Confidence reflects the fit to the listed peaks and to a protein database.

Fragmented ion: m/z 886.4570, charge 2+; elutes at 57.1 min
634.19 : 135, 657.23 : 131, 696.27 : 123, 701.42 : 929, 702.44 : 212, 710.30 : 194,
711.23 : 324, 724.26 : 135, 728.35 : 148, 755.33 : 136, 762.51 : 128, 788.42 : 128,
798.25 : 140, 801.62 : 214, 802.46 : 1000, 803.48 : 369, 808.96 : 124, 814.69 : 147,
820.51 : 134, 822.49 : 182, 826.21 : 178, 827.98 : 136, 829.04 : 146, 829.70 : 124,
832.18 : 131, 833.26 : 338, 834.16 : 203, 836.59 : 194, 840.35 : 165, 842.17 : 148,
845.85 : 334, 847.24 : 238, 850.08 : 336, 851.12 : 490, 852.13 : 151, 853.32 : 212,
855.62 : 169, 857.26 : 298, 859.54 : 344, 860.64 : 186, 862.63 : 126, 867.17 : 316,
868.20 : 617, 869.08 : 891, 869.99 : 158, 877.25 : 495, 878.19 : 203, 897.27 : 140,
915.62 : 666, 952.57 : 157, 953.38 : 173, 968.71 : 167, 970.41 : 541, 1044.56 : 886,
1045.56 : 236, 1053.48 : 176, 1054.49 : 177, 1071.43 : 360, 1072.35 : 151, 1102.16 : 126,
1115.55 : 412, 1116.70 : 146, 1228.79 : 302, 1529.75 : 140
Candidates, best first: {"NQDGELAELTPTTAALK": 0.99}
Mods: none
Formula: C75H126N20O29
Theoretical neutral mass: 1770.9000 Da
Precursor mass error: -0.3 ppm
Explained intensity: 51%
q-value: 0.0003
Observed mass: 1770.899 Da
Assignments: b6 = 657.23, y7 = 701.42, y7 13C = 702.44, b7-H2O = 710.30, b7-NH3 = 711.23, b7 = 728.35, y8 = 802.46, y8 13C = 803.48, y16^2+ = 829.70, b8-NH3 = 840.35, b8 = 857.26, precursor-H2O^2+ = 877.25, y9 = 915.62, b9-NH3 = 953.38, b9 = 970.41, y10 = 1044.56, y10 13C = 1045.56, b10-H2O = 1053.48, b10-NH3 = 1054.49, b10 = 1071.43, b10 13C = 1072.35, y11 = 1115.55, y11 13C = 1116.70, y12 = 1228.79, y15 = 1529.75

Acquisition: For digestion, trypsin was used. The technique used to fragment the peptides was CID. Fragment m/z values are accurate only to about 0.5.